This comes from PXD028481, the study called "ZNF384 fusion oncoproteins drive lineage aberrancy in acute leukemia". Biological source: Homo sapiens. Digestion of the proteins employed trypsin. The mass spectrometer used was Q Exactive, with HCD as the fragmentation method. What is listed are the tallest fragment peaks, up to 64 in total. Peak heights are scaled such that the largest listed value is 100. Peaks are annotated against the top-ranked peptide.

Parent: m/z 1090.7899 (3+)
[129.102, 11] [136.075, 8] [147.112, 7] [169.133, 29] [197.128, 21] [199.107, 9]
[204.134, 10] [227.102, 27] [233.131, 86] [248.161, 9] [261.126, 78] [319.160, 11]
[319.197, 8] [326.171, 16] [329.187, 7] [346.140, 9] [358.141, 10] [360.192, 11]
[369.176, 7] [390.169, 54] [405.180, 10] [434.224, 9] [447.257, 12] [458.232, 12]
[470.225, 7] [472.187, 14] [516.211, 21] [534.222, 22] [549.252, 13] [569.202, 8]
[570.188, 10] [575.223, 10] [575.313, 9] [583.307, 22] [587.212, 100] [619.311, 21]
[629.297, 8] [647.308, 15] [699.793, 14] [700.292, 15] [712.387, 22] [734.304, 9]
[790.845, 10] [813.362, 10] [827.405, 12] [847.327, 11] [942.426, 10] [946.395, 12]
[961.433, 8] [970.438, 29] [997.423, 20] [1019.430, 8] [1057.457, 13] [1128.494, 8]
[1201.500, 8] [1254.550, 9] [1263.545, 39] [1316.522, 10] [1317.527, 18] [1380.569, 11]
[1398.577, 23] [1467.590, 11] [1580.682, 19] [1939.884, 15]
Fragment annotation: 147.112 (y1 +K); 204.134 (y2 +G); 319.160 (y3 +D); 447.257 (y4 +K); 575.313 (y5 +Q); 827.405 (y7 +DH); 942.426 (y8 +D); 1057.457 (y9 +D); 1398.577 (y12 +PED); 699.793 (y12++); 1019.430 (y17++); 261.126 (b2 +M[Oxidation]L); 390.169 (b3 +E); 534.222 (b5 +SG); 647.308 (b6 +L); 129.102 (y1-H2O); 1380.569 (y12-H2O); 1467.590 (y13-H3PO4); 734.304 (y13-H3PO4++); 1580.682 (y14-H3PO4); 790.845 (y14-H3PO4++); 1939.884 (y17-H3PO4); 970.438 (y17-H3PO4++); 1263.545 (y22-H3PO4++); 197.128 (b2-CH4SO); 326.171 (b3-CH4SO); 470.225 (b5-CH4SO); 516.211 (b5-H2O); 583.307 (b6-CH4SO); 629.297 (b6-H2O); 233.131 (a2); 619.311 (a6); 199.107 (int. PE-CO); 227.102 (int. PE); 358.141 (int. PEM); 360.192 (int. PYV); 472.187 (int. PEMN); 587.212 (int. PEMND); 136.075 (imm Y); 700.292 (y12++ 13C)
Likeliest peptide: M[Oxidation]LESGLPEMNDPYVLS[Phospho]PEDDDDHQKDGK
Confidence: 99%
Mods: oxidation on M1 and phosphorylation on S16
Calculated mass: 3269.3418 Da
Precursor error: +1.9 ppm
Matched intensity: 75%
Backbone bonds with an ion: 14 of 27
Protein: Zinc finger protein 384 (ZNF384, Q8TF68)
Residues: 199-226
Taxon: Homo sapiens